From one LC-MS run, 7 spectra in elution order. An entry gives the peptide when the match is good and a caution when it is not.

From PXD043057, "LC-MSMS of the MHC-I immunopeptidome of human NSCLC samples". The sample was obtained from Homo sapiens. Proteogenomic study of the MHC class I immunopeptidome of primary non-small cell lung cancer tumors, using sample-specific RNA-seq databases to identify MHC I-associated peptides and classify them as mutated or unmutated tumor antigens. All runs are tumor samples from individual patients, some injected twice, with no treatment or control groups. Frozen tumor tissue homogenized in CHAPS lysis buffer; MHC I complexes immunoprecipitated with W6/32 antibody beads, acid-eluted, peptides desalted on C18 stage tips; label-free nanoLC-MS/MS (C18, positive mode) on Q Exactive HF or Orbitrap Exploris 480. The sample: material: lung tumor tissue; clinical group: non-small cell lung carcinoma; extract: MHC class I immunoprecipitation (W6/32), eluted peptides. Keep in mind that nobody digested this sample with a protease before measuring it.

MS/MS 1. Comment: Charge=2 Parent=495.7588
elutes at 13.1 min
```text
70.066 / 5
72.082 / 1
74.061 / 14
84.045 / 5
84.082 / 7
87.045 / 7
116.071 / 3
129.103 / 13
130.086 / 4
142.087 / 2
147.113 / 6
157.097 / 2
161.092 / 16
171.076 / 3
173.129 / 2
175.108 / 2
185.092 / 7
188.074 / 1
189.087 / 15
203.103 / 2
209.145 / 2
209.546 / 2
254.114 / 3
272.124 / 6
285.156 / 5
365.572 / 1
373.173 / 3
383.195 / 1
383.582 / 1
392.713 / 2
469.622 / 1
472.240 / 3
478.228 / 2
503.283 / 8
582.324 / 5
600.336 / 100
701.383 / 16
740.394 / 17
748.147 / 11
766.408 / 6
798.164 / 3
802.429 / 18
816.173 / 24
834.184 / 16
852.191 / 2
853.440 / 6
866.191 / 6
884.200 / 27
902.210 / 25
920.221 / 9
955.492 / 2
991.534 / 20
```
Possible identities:
1. TSTTPPTSAK	99%
Molecular formula: C41H71N11O17
Calculated mass: 989.5029 Da
Share of listed intensity explained: 54%
Protein: Cullin-4B (CUL4B, Q13620)
Position in protein: 46-55
Labelled peaks:
```text
70.066 / 5 (Imm-P)
72.082 / 1 (n/a)
74.061 / 14 (a1)
84.045 / 5 (n/a)
84.082 / 7 (Imm-K-NH3)
87.045 / 7 (n/a)
116.071 / 3 (n/a)
129.103 / 13 (y1-H2O)
130.086 / 4 (y1-NH3)
142.087 / 2 (n/a)
147.113 / 6 (y1)
157.097 / 2 (n/a)
161.092 / 16 (a2)
171.076 / 3 (b2-H2O)
173.129 / 2 (n/a)
175.108 / 2 (internal TT-CO)
185.092 / 7 (internal TT-H2O)
188.074 / 1 (n/a)
189.087 / 15 (b2)
203.103 / 2 (internal TT)
209.145 / 2 (n/a)
209.546 / 2 (n/a)
254.114 / 3 (n/a)
272.124 / 6 (b3-H2O)
285.156 / 5 (n/a)
365.572 / 1 (n/a)
373.173 / 3 (b4-H2O)
383.195 / 1 (internal PPTS)
383.582 / 1 (n/a)
392.713 / 2 (y8-H2O^2+)
469.622 / 1 (n/a)
472.240 / 3 (n/a)
478.228 / 2 (n/a)
503.283 / 8 (y5)
582.324 / 5 (y6-H2O)
600.336 / 100 (y6)
701.383 / 16 (y7)
740.394 / 17 (n/a)
748.147 / 11 (n/a)
766.408 / 6 (n/a)
798.164 / 3 (n/a)
802.429 / 18 (y8)
816.173 / 24 (n/a)
834.184 / 16 (n/a)
852.191 / 2 (n/a)
853.440 / 6 (n/a)
866.191 / 6 (n/a)
884.200 / 27 (n/a)
902.210 / 25 (n/a)
920.221 / 9 (n/a)
955.492 / 2 (n/a)
991.534 / 20 (n/a)
```

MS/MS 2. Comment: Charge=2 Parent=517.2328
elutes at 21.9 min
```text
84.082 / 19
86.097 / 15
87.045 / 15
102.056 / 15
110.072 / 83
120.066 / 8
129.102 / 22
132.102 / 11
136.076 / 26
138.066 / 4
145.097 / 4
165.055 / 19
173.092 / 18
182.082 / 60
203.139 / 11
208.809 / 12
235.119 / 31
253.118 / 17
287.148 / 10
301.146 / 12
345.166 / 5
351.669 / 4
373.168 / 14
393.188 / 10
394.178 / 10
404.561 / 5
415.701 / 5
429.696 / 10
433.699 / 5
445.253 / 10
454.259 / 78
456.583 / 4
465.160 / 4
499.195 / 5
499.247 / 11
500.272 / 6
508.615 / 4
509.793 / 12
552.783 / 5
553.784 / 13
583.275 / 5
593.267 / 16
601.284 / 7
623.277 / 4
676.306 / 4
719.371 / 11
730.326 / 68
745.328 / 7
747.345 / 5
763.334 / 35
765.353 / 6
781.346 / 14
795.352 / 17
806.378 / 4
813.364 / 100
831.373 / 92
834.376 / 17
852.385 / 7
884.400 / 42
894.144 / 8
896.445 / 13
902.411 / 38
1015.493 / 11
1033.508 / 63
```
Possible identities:
1. HPETGTGTAY	90%
Molecular formula: C44H64N12O17
Calculated mass: 1032.4512 Da
Share of listed intensity explained: 25%
Protein: Serine/threonine-protein kinase MRCK gamma (CDC42BPG, Q6DT37)
Position in protein: 941-950
Labelled peaks:
```text
84.082 / 19 (n/a)
86.097 / 15 (n/a)
87.045 / 15 (n/a)
102.056 / 15 (Imm-E)
110.072 / 83 (Imm-H)
120.066 / 8 (n/a)
129.102 / 22 (n/a)
132.102 / 11 (n/a)
136.076 / 26 (Imm-Y)
138.066 / 4 (n/a)
145.097 / 4 (n/a)
165.055 / 19 (n/a)
173.092 / 18 (n/a)
182.082 / 60 (y1)
203.139 / 11 (n/a)
208.809 / 12 (n/a)
235.119 / 31 (b2)
253.118 / 17 (y2)
287.148 / 10 (n/a)
301.146 / 12 (n/a)
345.166 / 5 (n/a)
351.669 / 4 (n/a)
373.168 / 14 (n/a)
393.188 / 10 (n/a)
394.178 / 10 (n/a)
404.561 / 5 (n/a)
415.701 / 5 (n/a)
429.696 / 10 (n/a)
433.699 / 5 (n/a)
445.253 / 10 (n/a)
454.259 / 78 (n/a)
456.583 / 4 (n/a)
465.160 / 4 (n/a)
499.195 / 5 (n/a)
499.247 / 11 (n/a)
500.272 / 6 (n/a)
508.615 / 4 (n/a)
509.793 / 12 (n/a)
552.783 / 5 (n/a)
553.784 / 13 (n/a)
583.275 / 5 (n/a)
593.267 / 16 (n/a)
601.284 / 7 (n/a)
623.277 / 4 (b6)
676.306 / 4 (n/a)
719.371 / 11 (n/a)
730.326 / 68 (n/a)
745.328 / 7 (n/a)
747.345 / 5 (n/a)
763.334 / 35 (b8-H2O)
765.353 / 6 (n/a)
781.346 / 14 (b8)
795.352 / 17 (n/a)
806.378 / 4 (n/a)
813.364 / 100 (n/a)
831.373 / 92 (n/a)
834.376 / 17 (b9-H2O)
852.385 / 7 (b9)
884.400 / 42 (n/a)
894.144 / 8 (n/a)
896.445 / 13 (n/a)
902.411 / 38 (n/a)
1015.493 / 11 (n/a)
1033.508 / 63 (n/a)
```

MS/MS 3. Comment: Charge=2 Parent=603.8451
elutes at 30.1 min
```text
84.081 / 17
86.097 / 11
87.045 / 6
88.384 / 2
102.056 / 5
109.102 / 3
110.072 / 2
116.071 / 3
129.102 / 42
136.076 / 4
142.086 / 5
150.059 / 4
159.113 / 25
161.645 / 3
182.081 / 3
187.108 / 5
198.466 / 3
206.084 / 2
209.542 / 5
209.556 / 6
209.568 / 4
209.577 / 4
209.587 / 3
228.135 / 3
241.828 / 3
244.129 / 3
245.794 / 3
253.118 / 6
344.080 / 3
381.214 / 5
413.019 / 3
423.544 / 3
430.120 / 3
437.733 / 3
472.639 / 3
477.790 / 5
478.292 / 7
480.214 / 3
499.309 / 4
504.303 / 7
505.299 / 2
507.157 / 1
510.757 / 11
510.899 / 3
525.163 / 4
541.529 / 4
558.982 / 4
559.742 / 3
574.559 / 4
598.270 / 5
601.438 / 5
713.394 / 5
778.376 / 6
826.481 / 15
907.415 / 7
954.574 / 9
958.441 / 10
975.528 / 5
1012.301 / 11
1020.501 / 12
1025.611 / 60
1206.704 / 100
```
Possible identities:
1. KEERAVIKAY	75%
2. QSLRVELKAY	15%
Labelled peaks (top candidate):
```text
84.081 / 17 (Imm-K-NH3)
86.097 / 11 (Imm-L/I)
87.045 / 6 (n/a)
88.384 / 2 (n/a)
102.056 / 5 (Imm-E)
109.102 / 3 (n/a)
110.072 / 2 (n/a)
116.071 / 3 (n/a)
129.102 / 42 (n/a)
136.076 / 4 (Imm-Y)
142.086 / 5 (n/a)
150.059 / 4 (n/a)
159.113 / 25 (n/a)
161.645 / 3 (n/a)
182.081 / 3 (y1)
187.108 / 5 (n/a)
198.466 / 3 (n/a)
206.084 / 2 (n/a)
209.542 / 5 (n/a)
209.556 / 6 (n/a)
209.568 / 4 (n/a)
209.577 / 4 (n/a)
209.587 / 3 (n/a)
228.135 / 3 (n/a)
241.828 / 3 (n/a)
244.129 / 3 (n/a)
245.794 / 3 (n/a)
253.118 / 6 (y2)
344.080 / 3 (n/a)
381.214 / 5 (y3)
413.019 / 3 (n/a)
423.544 / 3 (n/a)
430.120 / 3 (n/a)
437.733 / 3 (n/a)
472.639 / 3 (n/a)
477.790 / 5 (b8^2+)
478.292 / 7 (n/a)
480.214 / 3 (n/a)
499.309 / 4 (n/a)
504.303 / 7 (b9-H2O^2+)
505.299 / 2 (n/a)
507.157 / 1 (n/a)
510.757 / 11 (n/a)
510.899 / 3 (n/a)
525.163 / 4 (n/a)
541.529 / 4 (n/a)
558.982 / 4 (n/a)
559.742 / 3 (n/a)
574.559 / 4 (n/a)
598.270 / 5 (n/a)
601.438 / 5 (n/a)
713.394 / 5 (b6)
778.376 / 6 (n/a)
826.481 / 15 (b7)
907.415 / 7 (n/a)
954.574 / 9 (b8)
958.441 / 10 (n/a)
975.528 / 5 (n/a)
1012.301 / 11 (n/a)
1020.501 / 12 (n/a)
1025.611 / 60 (b9)
1206.704 / 100 (n/a)
```

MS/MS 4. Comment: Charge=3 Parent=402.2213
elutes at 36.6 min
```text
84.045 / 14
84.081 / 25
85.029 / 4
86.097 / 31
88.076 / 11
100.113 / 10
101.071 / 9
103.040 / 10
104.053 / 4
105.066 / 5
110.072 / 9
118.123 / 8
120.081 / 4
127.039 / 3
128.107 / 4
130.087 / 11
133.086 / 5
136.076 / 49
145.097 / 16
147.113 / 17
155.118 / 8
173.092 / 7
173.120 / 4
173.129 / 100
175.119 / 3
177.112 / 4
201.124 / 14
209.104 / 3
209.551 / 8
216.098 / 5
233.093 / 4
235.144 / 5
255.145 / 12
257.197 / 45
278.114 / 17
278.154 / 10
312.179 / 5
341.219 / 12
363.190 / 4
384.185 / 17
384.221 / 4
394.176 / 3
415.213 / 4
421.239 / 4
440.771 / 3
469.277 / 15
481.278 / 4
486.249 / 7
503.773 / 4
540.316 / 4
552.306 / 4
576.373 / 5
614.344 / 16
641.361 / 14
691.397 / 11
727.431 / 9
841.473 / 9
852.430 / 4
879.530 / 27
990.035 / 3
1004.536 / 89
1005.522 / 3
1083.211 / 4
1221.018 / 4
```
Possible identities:
1. TVYNLKAHMK	99%
Molecular formula: C54H89N15O14S
Calculated mass: 1203.6434 Da
Share of listed intensity explained: 55%
Labelled peaks:
```text
84.045 / 14 (n/a)
84.081 / 25 (Imm-K-NH3)
85.029 / 4 (n/a)
86.097 / 31 (Imm-L/I)
88.076 / 11 (n/a)
100.113 / 10 (n/a)
101.071 / 9 (n/a)
103.040 / 10 (n/a)
104.053 / 4 (Imm-M)
105.066 / 5 (n/a)
110.072 / 9 (Imm-H)
118.123 / 8 (n/a)
120.081 / 4 (n/a)
127.039 / 3 (n/a)
128.107 / 4 (n/a)
130.087 / 11 (y1-NH3)
133.086 / 5 (n/a)
136.076 / 49 (Imm-Y)
145.097 / 16 (n/a)
147.113 / 17 (y1)
155.118 / 8 (n/a)
173.092 / 7 (n/a)
173.120 / 4 (n/a)
173.129 / 100 (a2)
175.119 / 3 (n/a)
177.112 / 4 (n/a)
201.124 / 14 (b2)
209.104 / 3 (internal AH)
209.551 / 8 (n/a)
216.098 / 5 (n/a)
233.093 / 4 (n/a)
235.144 / 5 (n/a)
255.145 / 12 (n/a)
257.197 / 45 (n/a)
278.114 / 17 (internal YN)
278.154 / 10 (y2)
312.179 / 5 (n/a)
341.219 / 12 (n/a)
363.190 / 4 (n/a)
384.185 / 17 (n/a)
384.221 / 4 (n/a)
394.176 / 3 (n/a)
415.213 / 4 (y3)
421.239 / 4 (y7^2+)
440.771 / 3 (n/a)
469.277 / 15 (n/a)
481.278 / 4 (n/a)
486.249 / 7 (y4)
503.773 / 4 (n/a)
540.316 / 4 (n/a)
552.306 / 4 (y9^2+)
576.373 / 5 (n/a)
614.344 / 16 (y5)
641.361 / 14 (n/a)
691.397 / 11 (n/a)
727.431 / 9 (y6)
841.473 / 9 (y7)
852.430 / 4 (n/a)
879.530 / 27 (n/a)
990.035 / 3 (n/a)
1004.536 / 89 (y8)
1005.522 / 3 (n/a)
1083.211 / 4 (n/a)
1221.018 / 4 (n/a)
```

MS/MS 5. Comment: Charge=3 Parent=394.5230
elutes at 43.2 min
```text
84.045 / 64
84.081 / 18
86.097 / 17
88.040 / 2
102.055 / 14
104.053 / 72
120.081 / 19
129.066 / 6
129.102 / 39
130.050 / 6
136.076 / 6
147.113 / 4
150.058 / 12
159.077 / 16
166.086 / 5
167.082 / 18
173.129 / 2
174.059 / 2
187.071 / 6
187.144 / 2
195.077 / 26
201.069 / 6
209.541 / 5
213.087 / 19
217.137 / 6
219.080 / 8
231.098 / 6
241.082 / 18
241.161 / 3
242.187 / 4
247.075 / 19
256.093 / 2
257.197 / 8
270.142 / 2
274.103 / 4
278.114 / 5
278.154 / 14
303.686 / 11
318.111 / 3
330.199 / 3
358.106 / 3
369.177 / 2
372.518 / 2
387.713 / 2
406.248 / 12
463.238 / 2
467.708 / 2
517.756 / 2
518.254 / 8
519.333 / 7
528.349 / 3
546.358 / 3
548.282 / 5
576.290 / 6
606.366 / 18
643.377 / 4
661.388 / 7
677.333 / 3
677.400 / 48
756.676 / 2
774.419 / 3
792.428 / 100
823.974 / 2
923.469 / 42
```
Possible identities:
1. EEMDASIKKM	99%
Molecular formula: C48H84N12O18S2
Calculated mass: 1180.5468 Da
Share of listed intensity explained: 70%
Protein: Spermatogenesis-associated serine-rich protein 2 (SPATS2, Q86XZ4)
Position in protein: 261-270
Labelled peaks:
```text
84.045 / 64 (Imm-E-H2O)
84.081 / 18 (Imm-K-NH3)
86.097 / 17 (Imm-L/I)
88.040 / 2 (Imm-D)
102.055 / 14 (a1)
104.053 / 72 (Imm-M)
120.081 / 19 (n/a)
129.066 / 6 (n/a)
129.102 / 39 (n/a)
130.050 / 6 (n/a)
136.076 / 6 (n/a)
147.113 / 4 (n/a)
150.058 / 12 (y1)
159.077 / 16 (internal AS)
166.086 / 5 (n/a)
167.082 / 18 (n/a)
173.129 / 2 (n/a)
174.059 / 2 (n/a)
187.071 / 6 (internal DA)
187.144 / 2 (n/a)
195.077 / 26 (n/a)
201.069 / 6 (n/a)
209.541 / 5 (n/a)
213.087 / 19 (n/a)
217.137 / 6 (n/a)
219.080 / 8 (internal MD-CO)
231.098 / 6 (a2)
241.082 / 18 (b2-H2O)
241.161 / 3 (n/a)
242.187 / 4 (internal IK)
247.075 / 19 (internal MD)
256.093 / 2 (internal DAS-H2O)
257.197 / 8 (internal KK)
270.142 / 2 (n/a)
274.103 / 4 (internal DAS)
278.114 / 5 (n/a)
278.154 / 14 (y2)
303.686 / 11 (y5^2+)
318.111 / 3 (internal MDA)
330.199 / 3 (y6-H2O^2+)
358.106 / 3 (n/a)
369.177 / 2 (n/a)
372.518 / 2 (n/a)
387.713 / 2 (y7-H2O^2+)
406.248 / 12 (y3)
463.238 / 2 (n/a)
467.708 / 2 (n/a)
517.756 / 2 (y9-H2O^2+)
518.254 / 8 (n/a)
519.333 / 7 (y4)
528.349 / 3 (n/a)
546.358 / 3 (n/a)
548.282 / 5 (n/a)
576.290 / 6 (n/a)
606.366 / 18 (y5)
643.377 / 4 (n/a)
661.388 / 7 (n/a)
677.333 / 3 (n/a)
677.400 / 48 (y6)
756.676 / 2 (n/a)
774.419 / 3 (y7-H2O)
792.428 / 100 (y7)
823.974 / 2 (n/a)
923.469 / 42 (y8)
```

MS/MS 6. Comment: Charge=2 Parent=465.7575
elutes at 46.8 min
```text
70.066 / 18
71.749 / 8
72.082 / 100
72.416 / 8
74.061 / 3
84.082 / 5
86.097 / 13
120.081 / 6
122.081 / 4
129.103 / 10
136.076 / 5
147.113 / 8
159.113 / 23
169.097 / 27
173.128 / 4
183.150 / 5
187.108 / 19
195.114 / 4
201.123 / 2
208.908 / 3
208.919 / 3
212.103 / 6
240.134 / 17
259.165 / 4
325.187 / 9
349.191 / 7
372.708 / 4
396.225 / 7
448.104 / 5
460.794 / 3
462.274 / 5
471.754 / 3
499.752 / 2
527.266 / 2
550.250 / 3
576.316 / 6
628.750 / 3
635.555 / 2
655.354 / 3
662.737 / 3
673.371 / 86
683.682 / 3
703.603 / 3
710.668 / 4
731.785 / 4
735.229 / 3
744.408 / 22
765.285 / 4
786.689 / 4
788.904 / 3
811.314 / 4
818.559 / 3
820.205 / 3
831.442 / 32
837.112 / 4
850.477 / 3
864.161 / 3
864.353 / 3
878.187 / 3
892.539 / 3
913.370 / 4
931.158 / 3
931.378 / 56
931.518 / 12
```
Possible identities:
1. VSAPNIAMK	99%
Molecular formula: C40H71N11O12S
Calculated mass: 929.5004 Da
Share of listed intensity explained: 67%
Protein: Nuclear pore complex protein Nup214 (NUP214, P35658)
Position in protein: 565-573
Labelled peaks:
```text
70.066 / 18 (Imm-P)
71.749 / 8 (n/a)
72.082 / 100 (Imm-V)
72.416 / 8 (n/a)
74.061 / 3 (n/a)
84.082 / 5 (Imm-K-NH3)
86.097 / 13 (Imm-L/I)
120.081 / 6 (n/a)
122.081 / 4 (n/a)
129.103 / 10 (y1-H2O)
136.076 / 5 (n/a)
147.113 / 8 (y1)
159.113 / 23 (a2)
169.097 / 27 (b2-H2O)
173.128 / 4 (n/a)
183.150 / 5 (n/a)
187.108 / 19 (b2)
195.114 / 4 (n/a)
201.123 / 2 (n/a)
208.908 / 3 (n/a)
208.919 / 3 (n/a)
212.103 / 6 (internal PN)
240.134 / 17 (b3-H2O)
259.165 / 4 (n/a)
325.187 / 9 (internal PNI)
349.191 / 7 (y3)
372.708 / 4 (y7^2+)
396.225 / 7 (internal APNI)
448.104 / 5 (n/a)
460.794 / 3 (n/a)
462.274 / 5 (y4)
471.754 / 3 (n/a)
499.752 / 2 (n/a)
527.266 / 2 (internal PNIAM)
550.250 / 3 (n/a)
576.316 / 6 (y5)
628.750 / 3 (n/a)
635.555 / 2 (n/a)
655.354 / 3 (n/a)
662.737 / 3 (n/a)
673.371 / 86 (y6)
683.682 / 3 (n/a)
703.603 / 3 (n/a)
710.668 / 4 (n/a)
731.785 / 4 (n/a)
735.229 / 3 (n/a)
744.408 / 22 (y7)
765.285 / 4 (n/a)
786.689 / 4 (n/a)
788.904 / 3 (n/a)
811.314 / 4 (n/a)
818.559 / 3 (n/a)
820.205 / 3 (n/a)
831.442 / 32 (y8)
837.112 / 4 (n/a)
850.477 / 3 (n/a)
864.161 / 3 (n/a)
864.353 / 3 (n/a)
878.187 / 3 (n/a)
892.539 / 3 (n/a)
913.370 / 4 (n/a)
931.158 / 3 (n/a)
931.378 / 56 (n/a)
931.518 / 12 (n/a)
```

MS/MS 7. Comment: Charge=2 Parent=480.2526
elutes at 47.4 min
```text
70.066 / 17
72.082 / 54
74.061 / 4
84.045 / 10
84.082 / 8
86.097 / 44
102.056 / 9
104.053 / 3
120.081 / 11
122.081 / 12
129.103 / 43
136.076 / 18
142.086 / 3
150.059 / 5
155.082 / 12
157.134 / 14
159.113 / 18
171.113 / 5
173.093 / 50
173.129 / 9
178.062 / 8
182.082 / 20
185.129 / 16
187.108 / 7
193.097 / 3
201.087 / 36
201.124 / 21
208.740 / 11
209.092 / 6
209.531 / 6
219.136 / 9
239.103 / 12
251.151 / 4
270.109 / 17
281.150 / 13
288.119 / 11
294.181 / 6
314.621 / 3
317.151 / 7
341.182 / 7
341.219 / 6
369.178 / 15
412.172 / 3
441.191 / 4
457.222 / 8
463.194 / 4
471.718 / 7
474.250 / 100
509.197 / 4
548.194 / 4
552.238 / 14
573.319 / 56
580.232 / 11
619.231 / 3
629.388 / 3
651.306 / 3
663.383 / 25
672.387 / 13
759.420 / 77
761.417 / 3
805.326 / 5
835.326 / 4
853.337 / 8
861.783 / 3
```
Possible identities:
1. AESVVPARM	99%
Molecular formula: C40H70N12O13S
Calculated mass: 958.4906 Da
Share of listed intensity explained: 53%
Protein: Diphosphomevalonate decarboxylase (MVD, P53602)
Position in protein: 229-237
Labelled peaks:
```text
70.066 / 17 (Imm-P)
72.082 / 54 (Imm-V)
74.061 / 4 (n/a)
84.045 / 10 (Imm-E-H2O)
84.082 / 8 (n/a)
86.097 / 44 (n/a)
102.056 / 9 (Imm-E)
104.053 / 3 (Imm-M)
120.081 / 11 (n/a)
122.081 / 12 (n/a)
129.103 / 43 (n/a)
136.076 / 18 (n/a)
142.086 / 3 (n/a)
150.059 / 5 (y1)
155.082 / 12 (n/a)
157.134 / 14 (n/a)
159.113 / 18 (internal SV-CO)
171.113 / 5 (n/a)
173.093 / 50 (a2)
173.129 / 9 (n/a)
178.062 / 8 (n/a)
182.082 / 20 (n/a)
185.129 / 16 (n/a)
187.108 / 7 (internal SV)
193.097 / 3 (n/a)
201.087 / 36 (b2)
201.124 / 21 (n/a)
208.740 / 11 (n/a)
209.092 / 6 (n/a)
209.531 / 6 (n/a)
219.136 / 9 (n/a)
239.103 / 12 (n/a)
251.151 / 4 (n/a)
270.109 / 17 (b3-H2O)
281.150 / 13 (n/a)
288.119 / 11 (b3)
294.181 / 6 (n/a)
314.621 / 3 (n/a)
317.151 / 7 (n/a)
341.182 / 7 (n/a)
341.219 / 6 (n/a)
369.178 / 15 (b4-H2O)
412.172 / 3 (n/a)
441.191 / 4 (n/a)
457.222 / 8 (y4-NH3)
463.194 / 4 (n/a)
471.718 / 7 (n/a)
474.250 / 100 (y4)
509.197 / 4 (n/a)
548.194 / 4 (n/a)
552.238 / 14 (n/a)
573.319 / 56 (y5)
580.232 / 11 (n/a)
619.231 / 3 (n/a)
629.388 / 3 (n/a)
651.306 / 3 (n/a)
663.383 / 25 (n/a)
672.387 / 13 (y6)
759.420 / 77 (y7)
761.417 / 3 (n/a)
805.326 / 5 (n/a)
835.326 / 4 (n/a)
853.337 / 8 (n/a)
861.783 / 3 (n/a)
```